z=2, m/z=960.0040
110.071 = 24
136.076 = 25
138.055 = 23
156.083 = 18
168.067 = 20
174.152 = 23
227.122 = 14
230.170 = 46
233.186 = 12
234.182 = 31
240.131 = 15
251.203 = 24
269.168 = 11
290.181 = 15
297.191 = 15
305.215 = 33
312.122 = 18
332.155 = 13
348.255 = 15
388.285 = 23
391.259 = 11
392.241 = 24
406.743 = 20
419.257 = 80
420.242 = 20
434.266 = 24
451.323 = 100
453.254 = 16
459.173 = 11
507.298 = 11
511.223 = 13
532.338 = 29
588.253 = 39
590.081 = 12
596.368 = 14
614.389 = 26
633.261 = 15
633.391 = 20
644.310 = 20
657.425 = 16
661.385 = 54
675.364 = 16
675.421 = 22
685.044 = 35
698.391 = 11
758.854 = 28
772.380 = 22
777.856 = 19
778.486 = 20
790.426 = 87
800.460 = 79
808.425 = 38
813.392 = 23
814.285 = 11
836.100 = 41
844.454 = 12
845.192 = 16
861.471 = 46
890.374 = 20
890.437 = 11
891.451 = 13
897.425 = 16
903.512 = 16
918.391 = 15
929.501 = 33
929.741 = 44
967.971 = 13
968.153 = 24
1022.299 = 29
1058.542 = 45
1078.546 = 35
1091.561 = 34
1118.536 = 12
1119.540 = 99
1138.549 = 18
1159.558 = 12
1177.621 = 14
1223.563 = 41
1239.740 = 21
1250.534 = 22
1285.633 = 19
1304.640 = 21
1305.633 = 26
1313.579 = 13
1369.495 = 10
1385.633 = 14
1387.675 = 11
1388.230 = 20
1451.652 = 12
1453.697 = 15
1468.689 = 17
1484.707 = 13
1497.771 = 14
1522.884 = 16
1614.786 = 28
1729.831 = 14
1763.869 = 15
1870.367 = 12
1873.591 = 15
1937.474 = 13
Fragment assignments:
| m/z | ion |
|---|---|
| 451.32 | y1 +K[TMTpro] |
| 614.39 | y2 +Y |
| 800.46 | y3 +W |
| 929.50 | y4 +E |
| 1058.54 | y5 +E |
| 1387.68 | y8 +Q[Deamidated]EA |
| 419.26 | b1 +[TMTpro]-N |
| 532.34 | b2 +L |
| 661.39 | b3 +Q[Deamidated] |
| 790.43 | b4 +E |
| 861.47 | b5 +A |
| 1119.54 | b7 +EE |
| 1305.63 | b8 +W |
| 1468.69 | b9 +Y |
| 596.37 | y2-18 |
| 1451.65 | b9-17 |
| 391.26 | a1 |
| 633.39 | a3 |
| 459.17 | internal-Q[Deamidated]EAE |
| 136.08 | imm. Y |
| 305.22 | intact tag |
Possible identities:
- [TMTpro]-NLQ[Deamidated]EAEEWYK[TMTpro] | 99%
Modifications: a TMTpro tag on the N-terminus, deamidation on Q3 and a TMTpro tag on K10 | Theoretical neutral mass: 1917.9969 Da | Mass error: -1.8 ppm | Intensity explained: 35% | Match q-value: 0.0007 | Precursor neutral mass: 1917.993 Da | Stretches of unproven order: none

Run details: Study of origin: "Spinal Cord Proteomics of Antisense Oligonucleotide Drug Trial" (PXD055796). In terms of species, the sample is from Homo sapiens. Conditions of this sample: run type: fraction series; material: spinal cord tissue; extract: high-pH reversed-phase peptide fraction; fraction: 54. Digestion protease: trypsin. Instrument and fragmentation method: Orbitrap Astral, HCD.